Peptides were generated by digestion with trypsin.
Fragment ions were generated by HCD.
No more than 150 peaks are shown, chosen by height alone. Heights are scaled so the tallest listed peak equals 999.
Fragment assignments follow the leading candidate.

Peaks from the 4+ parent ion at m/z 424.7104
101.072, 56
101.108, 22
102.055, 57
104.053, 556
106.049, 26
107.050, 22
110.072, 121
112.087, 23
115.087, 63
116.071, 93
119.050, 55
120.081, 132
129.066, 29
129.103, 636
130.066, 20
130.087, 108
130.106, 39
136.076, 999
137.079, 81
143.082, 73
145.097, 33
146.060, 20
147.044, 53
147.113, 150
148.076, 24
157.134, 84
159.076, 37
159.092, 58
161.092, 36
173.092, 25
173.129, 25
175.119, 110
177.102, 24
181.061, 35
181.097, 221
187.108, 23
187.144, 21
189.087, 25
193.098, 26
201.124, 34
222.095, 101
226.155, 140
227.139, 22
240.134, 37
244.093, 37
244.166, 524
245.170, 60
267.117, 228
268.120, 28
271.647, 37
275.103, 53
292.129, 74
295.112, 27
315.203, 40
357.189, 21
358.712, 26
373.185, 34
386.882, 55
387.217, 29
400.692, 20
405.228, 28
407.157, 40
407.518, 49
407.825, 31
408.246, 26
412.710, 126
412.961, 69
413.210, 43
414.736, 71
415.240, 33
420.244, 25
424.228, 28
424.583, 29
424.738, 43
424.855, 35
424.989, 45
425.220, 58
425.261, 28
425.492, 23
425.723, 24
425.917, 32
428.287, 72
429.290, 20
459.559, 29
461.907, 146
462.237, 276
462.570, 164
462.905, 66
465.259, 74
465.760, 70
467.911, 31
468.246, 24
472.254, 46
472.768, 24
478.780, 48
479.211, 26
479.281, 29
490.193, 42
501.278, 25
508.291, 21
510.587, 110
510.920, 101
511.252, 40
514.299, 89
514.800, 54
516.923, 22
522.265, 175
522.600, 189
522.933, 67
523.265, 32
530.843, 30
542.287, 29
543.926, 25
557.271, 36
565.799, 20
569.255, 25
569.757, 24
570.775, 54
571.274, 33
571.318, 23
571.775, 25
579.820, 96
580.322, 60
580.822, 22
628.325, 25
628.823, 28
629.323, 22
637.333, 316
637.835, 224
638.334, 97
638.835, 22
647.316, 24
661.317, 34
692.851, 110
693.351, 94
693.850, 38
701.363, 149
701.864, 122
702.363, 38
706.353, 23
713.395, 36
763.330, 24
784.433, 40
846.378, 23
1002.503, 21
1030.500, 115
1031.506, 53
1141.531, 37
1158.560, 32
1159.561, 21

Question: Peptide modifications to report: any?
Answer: Modifications to report: none.

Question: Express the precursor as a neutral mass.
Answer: Neutral mass = 4 × (m/z − 1.00728) = 1694.812 Da.

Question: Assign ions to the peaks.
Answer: 101.072 is imm Q, 101.108 is imm K, 102.055 is imm E, 104.053 is imm M, 112.087 is imm R-NH3, 129.103 is y1-H2O, 130.087 is y1-NH3, 130.106 is y1-H2O iso1, 136.076 is imm Y, 137.079 is imm Y iso1, 147.113 is y1, 226.155 is y2-H2O, 227.139 is y2-NH3, 244.093 is internal QD, 244.166 is y2, 245.170 is y2 iso1, 267.117 is a2, 268.120 is a2 iso1, 292.129 is internal YQ, 295.112 is b2, 315.203 is y3, 386.882 is y10+++, 387.217 is y10+++ iso1, 407.157 is internal YQD, 414.736 is y7++, 415.240 is y7++ iso1, 428.287 is y4, 429.290 is y4 iso1, 467.911 is y12+++, 468.246 is y12+++ iso1, 478.780 is y8++, 479.281 is y8++ iso1, 514.299 is y9++, 514.800 is y9++ iso1, 522.265 is y13+++, 522.600 is y13+++ iso1, 522.933 is y13+++ iso2, 523.265 is y13+++ iso3, 579.820 is y10++, 580.322 is y10++ iso1, 580.822 is y10++ iso2, 628.325 is y11-H2O++, 628.823 is y11-NH3++, 629.323 is y11-NH3++ iso1, 637.333 is y11++, 637.835 is y11++ iso1, 638.334 is y11++ iso2, 638.835 is y11++ iso3, 692.851 is y12-NH3++, 693.351 is y12-NH3++ iso1, 693.850 is y12-NH3++ iso2, 701.363 is y12++, 701.864 is y12++ iso1, 702.363 is y12++ iso2

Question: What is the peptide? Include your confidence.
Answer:
1. MYQDMAKREDLAPK, 0.99

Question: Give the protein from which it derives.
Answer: Hemogen (HEMGN, Q9BXL5), residues 218 to 231.

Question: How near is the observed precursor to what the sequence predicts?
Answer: From the calculated m/z, 424.7103, an error of +0.3 ppm follows.

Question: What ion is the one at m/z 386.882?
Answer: The ion observed at m/z 386.882 is y10+++. It represents the last 10 residues (MAKREDLAPK), charge 3+.